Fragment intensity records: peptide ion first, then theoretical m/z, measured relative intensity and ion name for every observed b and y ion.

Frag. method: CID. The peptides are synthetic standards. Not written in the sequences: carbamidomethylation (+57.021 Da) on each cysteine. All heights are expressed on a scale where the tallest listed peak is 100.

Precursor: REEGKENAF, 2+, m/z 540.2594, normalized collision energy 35
457.720 <100%> = b8++
415.194 <53%> = b3+
600.310 <48%> = b5+
472.215 <42%> = b4+
729.353 <38%> = b6+
422.201 <20%> = b7++
286.151 <18%> = b2+
665.325 <14%> = y6+
462.209 <12%> = y8++
365.180 <6%> = b6++
794.368 <6%> = y7+
843.396 <6%> = b7+
914.433 <6%> = b8+
166.086 <5%> = y1+
333.166 <5%> = y6++
351.166 <5%> = y3+
480.209 <5%> = y4+
237.123 <3%> = y2+
923.411 <3%> = y8+
397.688 <2%> = y7++

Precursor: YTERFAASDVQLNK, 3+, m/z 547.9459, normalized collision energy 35
691.341 <100%> = b12++
521.235 <79%> = b9++
502.298 <76%> = y4+
689.360 <66%> = y12++
716.394 <52%> = y6+
803.426 <52%> = y7+
739.884 <45%> = y13++
420.206 <41%> = b7++
601.367 <41%> = y5+
634.799 <41%> = b11++
748.362 <41%> = b13++
384.687 <38%> = b6++
839.405 <38%> = b7+
402.217 <34%> = y7++
374.240 <28%> = y3+
768.367 <28%> = b6+
437.735 <24%> = y8++
463.722 <24%> = b8++
874.463 <24%> = y8+
570.770 <21%> = b10++
697.330 <21%> = b5+
624.838 <17%> = y11++
261.156 <14%> = y2+
265.118 <14%> = b2+
473.254 <10%> = y9++
1041.464 <10%> = b9+
275.635 <7%> = b4++
301.187 <7%> = y5++
358.701 <7%> = y6++
394.161 <7%> = b3+
926.437 <7%> = b8+

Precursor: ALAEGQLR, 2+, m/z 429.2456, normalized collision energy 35
673.363 <100%> = y6+
185.128 <34%> = b2+
473.283 <32%> = y4+
602.326 <27%> = y5+
337.185 <26%> = y6++
385.208 <16%> = b4+
256.166 <13%> = b3+
393.727 <7%> = y7++
288.203 <4%> = y2+
175.119 <3%> = y1+
416.262 <3%> = y3+
683.372 <3%> = b7+
570.288 <2%> = b6+

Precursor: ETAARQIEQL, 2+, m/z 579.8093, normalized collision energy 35
514.262 <100%> = b9++
899.458 <36%> = b8+
502.287 <27%> = y4+
770.416 <27%> = b7+
515.288 <18%> = y9++
657.331 <18%> = b6+
529.273 <9%> = b5+

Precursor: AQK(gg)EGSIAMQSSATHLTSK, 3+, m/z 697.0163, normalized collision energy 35
687.856 <100%> = y13++
945.473 <97%> = y17++
759.883 <63%> = y15++
931.484 <46%> = y9+
631.314 <45%> = y12++
824.404 <45%> = y16++
623.298 <27%> = b11++
666.814 <27%> = b12++
844.452 <27%> = y8+
442.241 <26%> = b3+
595.795 <25%> = y11++
899.458 <24%> = b8+
928.452 <22%> = b17++
571.283 <19%> = b4+
585.336 <18%> = y5+
828.421 <17%> = b7+
579.782 <16%> = b10++
466.246 <15%> = y9++
1059.543 <15%> = y10+
448.277 <14%> = y4+
628.305 <14%> = b5+
757.420 <12%> = y7+
877.928 <12%> = b16++
530.275 <11%> = y10++
731.372 <11%> = y14++
971.968 <10%> = b18++
515.753 <9%> = b9++
686.383 <9%> = y6+
1190.583 <9%> = y11+
335.193 <8%> = y3+
422.730 <8%> = y8++
715.337 <7%> = b6+
821.386 <7%> = b15++
358.172 <5%> = b6++
1030.499 <5%> = b9+
379.214 <4%> = y7++
450.233 <4%> = b8++
234.145 <3%> = y2+
314.656 <3%> = b5++
343.695 <3%> = y6++
414.714 <3%> = b7++
1009.502 <3%> = y18++
1158.557 <3%> = b10+
1245.589 <3%> = b11+
1261.620 <3%> = y12+
200.103 <2%> = b2+
702.333 <2%> = b13++
224.642 <1%> = y4++
286.145 <1%> = b4++
293.171 <1%> = y5++
1518.758 <1%> = y15+

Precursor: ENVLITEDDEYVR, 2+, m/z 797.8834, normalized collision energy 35
1026.438 <100%> = y8+
1139.521 <30%> = y9+
569.329 <20%> = b5+
925.390 <18%> = y7+
1252.606 <15%> = y10+
456.245 <11%> = b4+
566.293 <10%> = y4+
343.161 <9%> = b3+
670.377 <9%> = b6+
437.251 <7%> = y3+
570.264 <7%> = y9++
681.320 <7%> = y5+
626.806 <5%> = y10++
733.362 <5%> = y12++
676.341 <4%> = y11++
244.093 <3%> = b2+
1420.648 <3%> = b12+
274.187 <2%> = y2+
914.447 <2%> = b8+
1158.516 <2%> = b10+
1321.579 <2%> = b11+
1351.674 <2%> = y11+
513.722 <1%> = y8++
1029.474 <1%> = b9+
1465.717 <1%> = y12+

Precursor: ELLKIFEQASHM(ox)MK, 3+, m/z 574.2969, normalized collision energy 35
562.248 <100%> = y4+
649.280 <29%> = y5+
619.289 <23%> = y10++
739.878 <23%> = y12++
683.336 <18%> = y11++
720.317 <18%> = y6+
489.213 <15%> = y8++
425.189 <12%> = y3+
325.143 <8%> = y5++
424.691 <8%> = y7++
536.805 <8%> = b9++
722.369 <8%> = b12++
243.134 <6%> = b2+
501.287 <6%> = b8++
787.889 <6%> = b13++
360.662 <5%> = y6++
484.313 <5%> = b4+
796.420 <5%> = y13++
873.508 <5%> = b7+
242.660 <3%> = b4++
278.153 <3%> = y2+
281.627 <3%> = y4++
437.258 <3%> = b7++
580.322 <3%> = b10++
744.465 <3%> = b6+
848.375 <3%> = y7+
977.418 <3%> = y8+
1001.567 <3%> = b8+
356.218 <2%> = b3+
372.736 <2%> = b6++
597.397 <2%> = b5+
648.851 <2%> = b11++

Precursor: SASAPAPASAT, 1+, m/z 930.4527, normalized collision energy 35
614.314 <100%> = y7+
446.225 <71%> = y5+
811.394 <58%> = b10+
685.352 <27%> = y8+
740.357 <24%> = b9+
653.325 <22%> = b8+
772.384 <20%> = y9+
485.235 <6%> = b6+
582.288 <4%> = b7+
414.198 <2%> = b5+

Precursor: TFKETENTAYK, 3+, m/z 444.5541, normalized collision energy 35
542.269 <100%> = y9++
596.304 <41%> = y5+
249.123 <30%> = b2+
368.679 <29%> = b6++
607.309 <29%> = b5+
482.261 <28%> = y4+
381.213 <26%> = y3+
615.804 <25%> = y10++
425.701 <22%> = b7++
298.656 <10%> = y5++
310.176 <9%> = y2+
476.225 <9%> = b8++
736.351 <9%> = b6+
593.275 <7%> = b10++
304.158 <6%> = b5++
241.634 <4%> = y4++
147.113 <3%> = y1+
413.701 <3%> = y7++
506.261 <3%> = b4+
511.743 <3%> = b9++
725.346 <3%> = y6+
363.177 <1%> = y6++
377.218 <1%> = b3+
955.437 <1%> = y8+

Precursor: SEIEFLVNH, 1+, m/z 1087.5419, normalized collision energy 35
818.429 <100%> = b7+
719.361 <97%> = b6+
871.467 <52%> = y7+
629.341 <49%> = y5+
369.188 <40%> = y3+
606.277 <36%> = b5+
482.272 <28%> = y4+
932.472 <26%> = b8+
459.209 <22%> = b4+
758.383 <22%> = y6+
330.166 <3%> = b3+
1000.510 <2%> = y8+